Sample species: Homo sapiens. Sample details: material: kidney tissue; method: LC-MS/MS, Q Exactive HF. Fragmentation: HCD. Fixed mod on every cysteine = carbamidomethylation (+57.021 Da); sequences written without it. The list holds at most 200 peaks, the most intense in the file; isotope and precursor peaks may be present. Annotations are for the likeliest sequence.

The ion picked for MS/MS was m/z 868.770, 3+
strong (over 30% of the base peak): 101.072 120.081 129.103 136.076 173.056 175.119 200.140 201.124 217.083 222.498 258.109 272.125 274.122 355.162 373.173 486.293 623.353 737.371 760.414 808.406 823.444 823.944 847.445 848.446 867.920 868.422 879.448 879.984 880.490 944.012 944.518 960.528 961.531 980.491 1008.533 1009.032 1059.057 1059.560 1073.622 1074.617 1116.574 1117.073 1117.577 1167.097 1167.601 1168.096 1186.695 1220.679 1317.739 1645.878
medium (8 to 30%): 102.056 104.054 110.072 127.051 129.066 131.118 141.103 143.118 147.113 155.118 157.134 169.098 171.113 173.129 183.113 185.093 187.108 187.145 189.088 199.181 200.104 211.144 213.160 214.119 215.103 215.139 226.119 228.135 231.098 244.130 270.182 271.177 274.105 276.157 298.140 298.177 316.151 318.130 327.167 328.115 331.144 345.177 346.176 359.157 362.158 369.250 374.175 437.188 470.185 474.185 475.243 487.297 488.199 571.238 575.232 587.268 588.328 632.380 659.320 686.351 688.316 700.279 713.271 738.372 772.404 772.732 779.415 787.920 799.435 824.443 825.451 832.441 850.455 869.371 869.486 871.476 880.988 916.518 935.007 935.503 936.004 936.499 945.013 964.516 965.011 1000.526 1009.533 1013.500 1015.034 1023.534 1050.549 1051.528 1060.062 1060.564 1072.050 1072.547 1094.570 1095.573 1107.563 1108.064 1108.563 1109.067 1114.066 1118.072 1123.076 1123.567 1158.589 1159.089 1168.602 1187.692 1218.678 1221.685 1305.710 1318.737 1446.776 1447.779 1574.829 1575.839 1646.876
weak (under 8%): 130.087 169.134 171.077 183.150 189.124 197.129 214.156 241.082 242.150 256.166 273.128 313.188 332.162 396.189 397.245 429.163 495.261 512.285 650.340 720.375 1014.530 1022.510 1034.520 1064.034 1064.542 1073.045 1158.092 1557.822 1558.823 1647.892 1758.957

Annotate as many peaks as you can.
101.072: Q immonium | 102.056: E immonium | 104.054: M immonium | 110.072: H immonium | 171.113: y2-H2O | 173.056: b2 | 173.129: internal VT-CO | 183.113: internal VT-H2O | 185.093: internal PS | 187.108: internal DV-CO | 189.088: internal TD-CO | 189.124: y2 | 200.104: internal AQ | 201.124: internal VT | 213.160: internal LV | 214.156: internal QL-CO | 215.103: internal DV | 217.083: internal TD | 231.098: internal TE | 242.150: internal QL | 244.130: a3 | 258.109: internal EQ | 272.125: b3 | 273.128: b3 13C | 298.140: internal DVT-H2O | 298.177: internal PSL | 313.188: internal QLA | 316.151: internal DVT | 318.130: internal TDT | 345.177: a4 | 355.162: b4-H2O | 359.157: internal TEQ | 362.158: internal SHH | 373.173: b4 | 374.175: internal EML | 397.245: internal PSLV | 470.185: b5-H2O | 474.185: internal DTEQ | 475.243: internal ISHH | 486.293: y5 | 487.297: y5 13C | 488.199: b5 | 571.238: b6-H2O | 623.353: y6 | 700.279: b7-H2O | 760.414: y7 | 779.415: y14-NH3++ | 787.920: y14++ | 823.444: y15++ | 823.944: y15++ 13C | 824.443: y15++ 13C2 | 847.445: y8 | 848.446: y8 13C | 871.476: y16-NH3++ | 879.984: y16++ | 880.490: y16++ 13C | 880.988: y16++ 13C2 | 935.007: y17-H2O++ | 935.503: y17-NH3++ | 936.004: y17-NH3++ 13C | 936.499: y17-NH3++ 13C2 | 944.012: y17++ | 944.518: y17++ 13C | 945.013: y17++ 13C2 | 960.528: y9 | 961.531: y9 13C | 1008.533: y18++ | 1009.032: y18++ 13C | 1009.533: y18++ 13C2 | 1050.549: y19-NH3++ | 1059.057: y19++ | 1059.560: y19++ 13C | 1060.062: y19++ 13C2 | 1060.564: y19++ 13C3 | 1073.622: y10 | 1074.617: y10 13C | 1107.563: y20-H2O++ | 1108.064: y20-NH3++ | 1108.563: y20-NH3++ 13C | 1109.067: y20-NH3++ 13C2 | 1116.574: y20++ | 1117.073: y20++ 13C | 1117.577: y20++ 13C2 | 1118.072: y20++ 13C3 | 1158.092: y21-H2O++ | 1158.589: y21-NH3++ | 1159.089: y21-NH3++ 13C | 1167.097: y21++ | 1167.601: y21++ 13C | 1168.096: y21++ 13C2 | 1168.602: y21++ 13C3 | 1186.695: y11 | 1187.692: y11 13C | 1317.739: y12 | 1318.737: y12 13C | 1446.776: y13 | 1447.779: y13 13C | 1557.822: y14-NH3 | 1558.823: y14-NH3 13C | 1574.829: y14 | 1575.839: y14 13C | 1645.878: y15 | 1646.876: y15 13C | 1647.892: y15 13C2 | 1758.957: y16

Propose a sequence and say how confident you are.
GDVTDTEQLAQEMLIISHHPSLVA 0.99

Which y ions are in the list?
y2, y5, y6, y7, y8, y9, y10, y11, y12, y13, y14, y15, y16, y17, y18, y19, y20 and y21.

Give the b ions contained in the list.
b2, b3, b4 and b5.

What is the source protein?
Stalled ribosome sensor GCN1 (GCN1, Q92616), residues 658 to 681.